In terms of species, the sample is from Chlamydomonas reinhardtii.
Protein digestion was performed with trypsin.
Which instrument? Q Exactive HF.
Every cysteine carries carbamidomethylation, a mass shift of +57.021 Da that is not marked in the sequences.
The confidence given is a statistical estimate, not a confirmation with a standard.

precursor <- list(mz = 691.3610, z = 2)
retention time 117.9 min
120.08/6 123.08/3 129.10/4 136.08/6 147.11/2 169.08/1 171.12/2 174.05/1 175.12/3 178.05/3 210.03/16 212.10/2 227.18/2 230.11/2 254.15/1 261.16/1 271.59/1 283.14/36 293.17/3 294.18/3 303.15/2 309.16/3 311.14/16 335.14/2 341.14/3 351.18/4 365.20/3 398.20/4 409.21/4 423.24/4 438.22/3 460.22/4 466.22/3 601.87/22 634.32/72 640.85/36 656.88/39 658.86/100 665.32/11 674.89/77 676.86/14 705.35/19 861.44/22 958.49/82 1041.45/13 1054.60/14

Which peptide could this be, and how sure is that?
FYLPGVAPQDFK
ID confidence: 99%

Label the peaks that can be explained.
147.11: y1
294.18: y2
634.32: y5
705.35: y6
861.44: y8
958.49: y9
311.14: b2
129.10: y1-H2O
283.14: a2
254.15: int PGV
341.14: int PQD
120.08: F immonium
136.08: Y immonium

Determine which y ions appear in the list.
y1, y2, y5, y6, y8 and y9.

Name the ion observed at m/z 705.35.
That peak, m/z 705.35, is y6: the last 6 residues (APQDFK), charge 1+.

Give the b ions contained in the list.
b2.